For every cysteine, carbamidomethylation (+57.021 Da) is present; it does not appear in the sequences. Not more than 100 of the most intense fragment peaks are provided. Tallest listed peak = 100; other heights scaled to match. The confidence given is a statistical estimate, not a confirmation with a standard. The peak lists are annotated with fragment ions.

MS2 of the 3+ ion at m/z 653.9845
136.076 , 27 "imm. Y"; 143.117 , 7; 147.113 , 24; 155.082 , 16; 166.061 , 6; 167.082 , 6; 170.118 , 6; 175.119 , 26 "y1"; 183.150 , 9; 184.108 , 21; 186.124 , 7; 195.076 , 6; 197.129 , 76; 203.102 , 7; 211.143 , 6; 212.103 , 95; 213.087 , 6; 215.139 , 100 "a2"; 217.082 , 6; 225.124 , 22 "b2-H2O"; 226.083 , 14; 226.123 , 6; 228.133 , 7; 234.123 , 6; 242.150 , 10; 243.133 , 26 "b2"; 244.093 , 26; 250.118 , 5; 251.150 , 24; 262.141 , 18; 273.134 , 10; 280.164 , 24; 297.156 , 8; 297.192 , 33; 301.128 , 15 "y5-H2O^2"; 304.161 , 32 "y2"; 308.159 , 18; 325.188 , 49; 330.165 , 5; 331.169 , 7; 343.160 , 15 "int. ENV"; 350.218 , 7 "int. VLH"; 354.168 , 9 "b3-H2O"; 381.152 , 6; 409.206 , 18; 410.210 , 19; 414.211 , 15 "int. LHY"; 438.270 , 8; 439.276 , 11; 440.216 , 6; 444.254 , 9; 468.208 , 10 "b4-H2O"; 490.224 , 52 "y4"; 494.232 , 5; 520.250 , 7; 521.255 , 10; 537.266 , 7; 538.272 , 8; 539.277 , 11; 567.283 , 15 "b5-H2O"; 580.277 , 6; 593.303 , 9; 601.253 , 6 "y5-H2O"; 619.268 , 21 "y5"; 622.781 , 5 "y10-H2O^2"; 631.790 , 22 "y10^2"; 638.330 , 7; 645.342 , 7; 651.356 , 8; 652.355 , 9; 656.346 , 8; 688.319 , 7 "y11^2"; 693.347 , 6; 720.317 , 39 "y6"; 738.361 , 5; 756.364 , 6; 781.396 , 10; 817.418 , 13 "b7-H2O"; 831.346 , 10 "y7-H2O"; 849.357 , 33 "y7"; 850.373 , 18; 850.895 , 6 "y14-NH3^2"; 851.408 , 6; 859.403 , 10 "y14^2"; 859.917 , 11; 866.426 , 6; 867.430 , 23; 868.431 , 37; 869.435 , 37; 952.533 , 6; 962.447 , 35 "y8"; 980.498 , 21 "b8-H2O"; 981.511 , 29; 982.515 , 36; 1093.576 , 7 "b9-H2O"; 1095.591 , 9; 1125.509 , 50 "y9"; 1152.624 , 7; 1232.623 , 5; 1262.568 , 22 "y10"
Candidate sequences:
* EIENVLHYLETEGEER (very strong)
Modifications: none
Chemical formula: C84H130N22O32
Calculated mass: 1958.9222 Da
Error: +4.9 ppm
Matched intensity: 40%
Cleavages seen: 11 of 15
Measured neutral mass: 1958.932 Da
Residues the ladder does not order: E1-I2, E3-V5, G13-E14

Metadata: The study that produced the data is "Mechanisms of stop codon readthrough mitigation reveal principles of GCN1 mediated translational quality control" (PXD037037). Species in the dataset: Caenorhabditis elegans and Homo sapiens. The proteins were cleaved with trypsin. Fragmentation was carried out by HCD, with Q Exactive HF as the instrument.